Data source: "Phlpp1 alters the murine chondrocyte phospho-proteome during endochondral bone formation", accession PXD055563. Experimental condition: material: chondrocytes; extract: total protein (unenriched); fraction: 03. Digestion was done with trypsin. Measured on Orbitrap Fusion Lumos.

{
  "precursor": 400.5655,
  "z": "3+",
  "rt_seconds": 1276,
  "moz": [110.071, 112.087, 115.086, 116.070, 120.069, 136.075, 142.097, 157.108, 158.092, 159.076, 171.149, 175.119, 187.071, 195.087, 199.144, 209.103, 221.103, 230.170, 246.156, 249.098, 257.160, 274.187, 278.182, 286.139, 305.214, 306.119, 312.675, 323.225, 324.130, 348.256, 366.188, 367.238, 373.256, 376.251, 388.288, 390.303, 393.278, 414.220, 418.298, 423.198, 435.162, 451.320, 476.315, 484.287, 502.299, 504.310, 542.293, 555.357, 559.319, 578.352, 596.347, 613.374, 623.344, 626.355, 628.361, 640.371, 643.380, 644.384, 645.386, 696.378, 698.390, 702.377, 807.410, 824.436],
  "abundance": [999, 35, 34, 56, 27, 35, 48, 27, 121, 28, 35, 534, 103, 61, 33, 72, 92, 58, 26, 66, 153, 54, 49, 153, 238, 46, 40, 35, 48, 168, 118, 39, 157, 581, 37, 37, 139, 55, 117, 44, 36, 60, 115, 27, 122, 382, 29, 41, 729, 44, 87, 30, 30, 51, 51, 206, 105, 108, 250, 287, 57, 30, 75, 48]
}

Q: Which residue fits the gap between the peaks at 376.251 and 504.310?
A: For a gap of 128.059, the match is glutamine (Q), with residue mass 128.059.

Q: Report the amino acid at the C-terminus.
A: Arginine, symbol R.

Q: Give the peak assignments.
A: y1 +R = 175.119, y2 +V = 274.187, y3 +V = 373.256, y4 +E = 502.299, y5 +G = 559.319, y6 +H = 696.378, y7 +Q = 824.436, b1 +(tmtpro)-A = 376.251, b2 +Q = 504.310, b4 +HG = 698.390, b5(2+) +E = 414.220, y1-H2O = 157.108, y1-NH3 = 158.092, y2-NH3 = 257.160, y4-H2O = 484.287, y5-NH3 = 542.293, y7-NH3 = 807.410, b3-NH3(2+) = 312.675, a1 = 348.256, a2 = 476.315, a3 = 613.374, internal GE-CO = 159.076, internal VV-CO = 171.149, internal GE = 187.071, internal HG = 195.087, internal VV = 199.144, internal GEV = 286.139, internal HGE-H2O = 306.119, internal HGE = 324.130, internal HGEV = 423.198, H immonium = 110.071, R-NH3 immonium = 112.087, cleaved tag = 305.214

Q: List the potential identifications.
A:
1. (tmtpro)-AQHGEVVR	confident, 99%

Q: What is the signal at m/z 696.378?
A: m/z 696.378 corresponds to y6, i.e. the last 6 residues (HGEVVR), charge 1+.

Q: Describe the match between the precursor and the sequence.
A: The calculated value is m/z 400.5654, and the resulting error is +0.3 ppm.